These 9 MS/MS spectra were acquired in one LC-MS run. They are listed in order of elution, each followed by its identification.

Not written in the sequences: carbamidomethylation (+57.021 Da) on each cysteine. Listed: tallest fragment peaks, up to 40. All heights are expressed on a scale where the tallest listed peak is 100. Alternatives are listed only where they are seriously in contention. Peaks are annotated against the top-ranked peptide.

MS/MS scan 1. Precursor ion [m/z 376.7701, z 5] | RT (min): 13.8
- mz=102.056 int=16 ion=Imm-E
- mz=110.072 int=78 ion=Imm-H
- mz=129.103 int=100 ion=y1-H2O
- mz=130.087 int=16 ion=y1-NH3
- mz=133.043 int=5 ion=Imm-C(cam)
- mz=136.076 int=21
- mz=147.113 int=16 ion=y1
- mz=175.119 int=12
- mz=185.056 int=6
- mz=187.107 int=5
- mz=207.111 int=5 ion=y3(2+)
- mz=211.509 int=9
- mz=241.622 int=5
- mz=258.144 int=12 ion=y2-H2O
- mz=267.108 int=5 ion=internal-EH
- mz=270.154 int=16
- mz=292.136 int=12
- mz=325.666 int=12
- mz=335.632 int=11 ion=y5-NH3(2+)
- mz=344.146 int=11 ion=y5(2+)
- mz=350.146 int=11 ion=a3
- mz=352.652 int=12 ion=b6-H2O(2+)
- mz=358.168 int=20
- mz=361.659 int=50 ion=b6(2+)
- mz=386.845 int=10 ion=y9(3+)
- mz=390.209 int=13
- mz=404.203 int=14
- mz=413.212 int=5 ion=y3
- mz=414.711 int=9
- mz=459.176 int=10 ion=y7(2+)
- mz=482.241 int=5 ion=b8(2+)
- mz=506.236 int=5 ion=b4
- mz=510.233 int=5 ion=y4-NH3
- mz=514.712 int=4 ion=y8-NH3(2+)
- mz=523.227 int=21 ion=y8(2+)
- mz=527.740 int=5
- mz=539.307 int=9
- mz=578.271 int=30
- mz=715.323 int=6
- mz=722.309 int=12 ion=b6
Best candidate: [Gln->pyro-Glu]-QEHKTDIKDDCNHEK
Estimated probability: 99%
Intensity explained: 67%
Bond coverage: 7 of 14
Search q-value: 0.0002

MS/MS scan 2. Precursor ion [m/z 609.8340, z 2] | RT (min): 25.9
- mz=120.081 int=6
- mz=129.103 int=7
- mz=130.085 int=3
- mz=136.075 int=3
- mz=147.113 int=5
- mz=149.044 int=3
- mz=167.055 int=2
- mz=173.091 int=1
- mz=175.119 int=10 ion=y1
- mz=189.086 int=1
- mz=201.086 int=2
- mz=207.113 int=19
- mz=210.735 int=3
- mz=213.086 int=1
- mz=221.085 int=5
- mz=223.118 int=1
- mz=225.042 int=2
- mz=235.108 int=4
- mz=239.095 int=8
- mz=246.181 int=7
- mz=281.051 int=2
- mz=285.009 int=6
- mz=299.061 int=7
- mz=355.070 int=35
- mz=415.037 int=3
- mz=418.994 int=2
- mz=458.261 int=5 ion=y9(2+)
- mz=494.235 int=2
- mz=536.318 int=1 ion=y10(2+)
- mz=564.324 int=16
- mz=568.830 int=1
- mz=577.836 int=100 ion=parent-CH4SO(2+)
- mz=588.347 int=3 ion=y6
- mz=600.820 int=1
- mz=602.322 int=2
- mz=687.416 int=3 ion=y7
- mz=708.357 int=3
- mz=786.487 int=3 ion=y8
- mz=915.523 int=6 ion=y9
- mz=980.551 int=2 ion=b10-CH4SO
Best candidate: M[Oxidation]REVVIASAAR
Estimated probability: 90%
Intensity explained: 44%
Bond coverage: 6 of 10
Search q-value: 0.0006

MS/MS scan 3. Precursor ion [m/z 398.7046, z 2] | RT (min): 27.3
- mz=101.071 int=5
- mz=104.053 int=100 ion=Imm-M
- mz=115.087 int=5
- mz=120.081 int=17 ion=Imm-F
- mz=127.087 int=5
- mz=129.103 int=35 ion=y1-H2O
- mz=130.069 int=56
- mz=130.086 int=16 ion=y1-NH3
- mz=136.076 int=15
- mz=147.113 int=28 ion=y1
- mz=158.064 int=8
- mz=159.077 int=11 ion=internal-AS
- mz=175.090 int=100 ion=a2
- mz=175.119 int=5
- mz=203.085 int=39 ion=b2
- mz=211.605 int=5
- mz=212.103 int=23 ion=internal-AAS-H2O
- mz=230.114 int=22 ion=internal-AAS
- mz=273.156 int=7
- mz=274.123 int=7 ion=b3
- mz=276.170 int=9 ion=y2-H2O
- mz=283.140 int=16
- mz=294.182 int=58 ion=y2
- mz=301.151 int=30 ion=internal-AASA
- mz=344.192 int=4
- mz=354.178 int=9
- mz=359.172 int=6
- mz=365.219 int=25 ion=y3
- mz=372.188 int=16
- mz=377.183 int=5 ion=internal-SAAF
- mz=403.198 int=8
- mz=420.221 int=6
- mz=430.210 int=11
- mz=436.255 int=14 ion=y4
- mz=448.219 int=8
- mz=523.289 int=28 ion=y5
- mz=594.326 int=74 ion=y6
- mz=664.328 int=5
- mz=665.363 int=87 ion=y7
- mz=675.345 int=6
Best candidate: MAASAAFK
Estimated probability: 99%
Intensity explained: 78%
Bond coverage: 7 of 7
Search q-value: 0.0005

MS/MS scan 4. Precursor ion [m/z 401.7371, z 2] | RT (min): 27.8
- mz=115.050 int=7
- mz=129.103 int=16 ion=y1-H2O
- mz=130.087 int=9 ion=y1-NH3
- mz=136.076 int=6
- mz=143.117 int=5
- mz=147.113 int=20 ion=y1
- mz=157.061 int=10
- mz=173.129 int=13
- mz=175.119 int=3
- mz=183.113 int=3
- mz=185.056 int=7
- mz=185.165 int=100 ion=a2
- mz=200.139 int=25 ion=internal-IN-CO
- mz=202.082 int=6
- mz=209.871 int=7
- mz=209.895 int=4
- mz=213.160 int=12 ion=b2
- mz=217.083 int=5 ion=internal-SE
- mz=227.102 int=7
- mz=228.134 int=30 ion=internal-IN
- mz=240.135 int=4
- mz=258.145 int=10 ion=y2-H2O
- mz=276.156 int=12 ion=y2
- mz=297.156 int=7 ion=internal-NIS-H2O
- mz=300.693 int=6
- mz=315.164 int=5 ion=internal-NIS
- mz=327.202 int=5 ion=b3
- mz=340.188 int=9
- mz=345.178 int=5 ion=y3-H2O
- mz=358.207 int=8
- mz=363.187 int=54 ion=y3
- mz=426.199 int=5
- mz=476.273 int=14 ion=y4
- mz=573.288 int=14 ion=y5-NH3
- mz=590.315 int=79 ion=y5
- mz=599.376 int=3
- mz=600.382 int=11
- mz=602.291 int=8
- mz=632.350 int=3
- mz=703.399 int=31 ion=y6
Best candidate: VINISEK
Estimated probability: 99%
Intensity explained: 77%
Bond coverage: 6 of 6
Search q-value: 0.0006

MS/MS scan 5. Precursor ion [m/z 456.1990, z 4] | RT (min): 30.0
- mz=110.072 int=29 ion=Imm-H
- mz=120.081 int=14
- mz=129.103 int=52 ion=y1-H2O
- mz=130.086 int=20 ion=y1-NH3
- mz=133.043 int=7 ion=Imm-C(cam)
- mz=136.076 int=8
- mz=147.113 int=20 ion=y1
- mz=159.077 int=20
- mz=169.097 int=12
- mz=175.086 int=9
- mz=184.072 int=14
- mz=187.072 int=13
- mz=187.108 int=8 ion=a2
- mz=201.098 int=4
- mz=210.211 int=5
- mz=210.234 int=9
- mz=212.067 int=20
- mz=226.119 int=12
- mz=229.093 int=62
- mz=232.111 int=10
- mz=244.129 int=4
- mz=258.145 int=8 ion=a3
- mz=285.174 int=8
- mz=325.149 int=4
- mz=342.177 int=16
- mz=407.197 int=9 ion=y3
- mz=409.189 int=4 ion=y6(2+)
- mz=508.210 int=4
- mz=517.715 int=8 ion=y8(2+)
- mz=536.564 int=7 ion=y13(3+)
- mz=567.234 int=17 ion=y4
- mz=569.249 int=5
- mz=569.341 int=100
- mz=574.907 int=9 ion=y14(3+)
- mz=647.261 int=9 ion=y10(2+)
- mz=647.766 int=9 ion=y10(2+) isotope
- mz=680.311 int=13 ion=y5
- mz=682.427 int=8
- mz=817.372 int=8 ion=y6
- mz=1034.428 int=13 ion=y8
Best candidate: VDADKCVGCHLCMEK
Estimated probability: 99%
Intensity explained: 41%
Bond coverage: 9 of 14
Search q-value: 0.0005

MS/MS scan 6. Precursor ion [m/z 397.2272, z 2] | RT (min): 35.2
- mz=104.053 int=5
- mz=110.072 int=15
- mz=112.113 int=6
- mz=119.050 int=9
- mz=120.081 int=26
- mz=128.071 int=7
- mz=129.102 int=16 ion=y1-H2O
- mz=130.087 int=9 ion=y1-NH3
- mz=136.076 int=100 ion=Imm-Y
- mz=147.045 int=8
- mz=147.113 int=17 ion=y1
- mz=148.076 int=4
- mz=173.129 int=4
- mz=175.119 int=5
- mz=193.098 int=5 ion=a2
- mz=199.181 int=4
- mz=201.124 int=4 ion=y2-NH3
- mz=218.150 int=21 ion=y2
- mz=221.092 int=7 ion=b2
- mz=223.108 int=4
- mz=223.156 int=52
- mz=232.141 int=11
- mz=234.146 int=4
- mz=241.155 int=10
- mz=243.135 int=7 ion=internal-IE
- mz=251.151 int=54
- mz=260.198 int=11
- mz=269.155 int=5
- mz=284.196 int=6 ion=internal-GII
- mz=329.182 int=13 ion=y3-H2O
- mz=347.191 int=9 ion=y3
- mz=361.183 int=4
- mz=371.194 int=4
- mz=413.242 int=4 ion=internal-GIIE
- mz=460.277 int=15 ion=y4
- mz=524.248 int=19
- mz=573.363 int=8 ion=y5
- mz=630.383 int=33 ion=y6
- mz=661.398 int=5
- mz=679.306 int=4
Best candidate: YGIIEAK
Estimated probability: 99%
Intensity explained: 50%
Bond coverage: 6 of 6
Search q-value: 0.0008

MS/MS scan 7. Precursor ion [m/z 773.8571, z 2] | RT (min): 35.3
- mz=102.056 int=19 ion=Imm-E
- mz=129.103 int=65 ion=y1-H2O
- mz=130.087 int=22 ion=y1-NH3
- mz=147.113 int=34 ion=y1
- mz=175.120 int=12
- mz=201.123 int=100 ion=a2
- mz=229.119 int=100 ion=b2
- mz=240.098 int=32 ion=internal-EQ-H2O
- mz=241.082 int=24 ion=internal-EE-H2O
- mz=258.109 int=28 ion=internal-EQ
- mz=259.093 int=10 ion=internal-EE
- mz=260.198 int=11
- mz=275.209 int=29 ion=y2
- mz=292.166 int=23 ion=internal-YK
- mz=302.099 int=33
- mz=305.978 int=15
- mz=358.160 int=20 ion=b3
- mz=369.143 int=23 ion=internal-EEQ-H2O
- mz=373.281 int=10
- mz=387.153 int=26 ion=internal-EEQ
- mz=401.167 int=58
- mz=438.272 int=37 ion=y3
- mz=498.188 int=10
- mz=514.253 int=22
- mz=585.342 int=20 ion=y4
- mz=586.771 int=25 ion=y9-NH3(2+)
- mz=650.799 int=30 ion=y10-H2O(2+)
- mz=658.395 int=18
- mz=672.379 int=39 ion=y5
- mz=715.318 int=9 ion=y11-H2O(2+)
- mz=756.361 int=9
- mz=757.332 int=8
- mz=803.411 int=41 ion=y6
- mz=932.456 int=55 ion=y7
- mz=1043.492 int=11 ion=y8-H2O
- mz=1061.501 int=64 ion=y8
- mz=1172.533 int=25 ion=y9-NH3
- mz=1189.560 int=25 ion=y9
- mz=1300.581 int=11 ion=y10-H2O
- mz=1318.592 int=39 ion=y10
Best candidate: VEEQEEMSFYKK
Estimated probability: 99%
Intensity explained: 83%
Bond coverage: 10 of 11
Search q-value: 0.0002

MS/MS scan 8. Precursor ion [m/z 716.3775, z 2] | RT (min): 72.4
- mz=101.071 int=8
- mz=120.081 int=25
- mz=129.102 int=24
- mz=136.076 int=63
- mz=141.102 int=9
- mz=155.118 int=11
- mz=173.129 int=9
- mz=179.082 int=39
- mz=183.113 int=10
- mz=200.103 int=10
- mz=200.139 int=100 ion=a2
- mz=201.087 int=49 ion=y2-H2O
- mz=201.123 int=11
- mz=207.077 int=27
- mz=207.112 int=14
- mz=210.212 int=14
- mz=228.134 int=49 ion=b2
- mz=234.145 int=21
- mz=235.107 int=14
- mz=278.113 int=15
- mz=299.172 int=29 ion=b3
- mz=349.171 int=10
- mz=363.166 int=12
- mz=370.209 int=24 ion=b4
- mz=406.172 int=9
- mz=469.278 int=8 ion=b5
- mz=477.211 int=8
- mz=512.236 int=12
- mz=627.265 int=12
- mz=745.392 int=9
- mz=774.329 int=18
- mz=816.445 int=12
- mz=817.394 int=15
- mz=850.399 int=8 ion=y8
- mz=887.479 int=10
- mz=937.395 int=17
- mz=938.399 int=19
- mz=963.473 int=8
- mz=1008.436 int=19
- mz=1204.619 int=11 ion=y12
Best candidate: NIAAVLKEAM[Oxidation]GVEA
Estimated probability: 90%
Intensity explained: 35%
Bond coverage: 5 of 13
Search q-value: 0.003

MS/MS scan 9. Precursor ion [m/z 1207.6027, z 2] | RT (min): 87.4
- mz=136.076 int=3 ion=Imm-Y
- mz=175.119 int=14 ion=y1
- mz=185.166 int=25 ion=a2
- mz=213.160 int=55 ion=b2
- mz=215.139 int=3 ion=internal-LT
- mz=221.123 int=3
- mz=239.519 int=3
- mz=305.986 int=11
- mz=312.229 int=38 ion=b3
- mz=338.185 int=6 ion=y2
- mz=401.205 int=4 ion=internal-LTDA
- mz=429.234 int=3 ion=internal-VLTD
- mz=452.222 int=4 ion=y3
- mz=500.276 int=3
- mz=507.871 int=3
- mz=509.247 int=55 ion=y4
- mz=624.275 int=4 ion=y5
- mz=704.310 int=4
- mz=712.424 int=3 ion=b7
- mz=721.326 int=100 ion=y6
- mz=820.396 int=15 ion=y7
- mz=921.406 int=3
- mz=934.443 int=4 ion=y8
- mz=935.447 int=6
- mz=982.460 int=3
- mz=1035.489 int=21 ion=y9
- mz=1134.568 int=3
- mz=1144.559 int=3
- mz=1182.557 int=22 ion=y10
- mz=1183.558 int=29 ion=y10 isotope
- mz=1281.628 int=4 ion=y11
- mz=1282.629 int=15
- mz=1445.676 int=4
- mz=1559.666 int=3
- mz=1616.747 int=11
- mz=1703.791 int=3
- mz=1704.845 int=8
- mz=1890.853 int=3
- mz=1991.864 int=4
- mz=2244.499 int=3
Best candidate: LVVLTDASGNYVFTNVPDGNYR
Estimated probability: 99%
Intensity explained: 81%
Bond coverage: 14 of 21
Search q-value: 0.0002

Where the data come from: Species of origin: Clostridioides difficile 630. Sample details: strain: 630; material: spores; extract: total spore proteins, urea 8 M. The digestion used trypsin. Acquired on Q Exactive HF with HCD.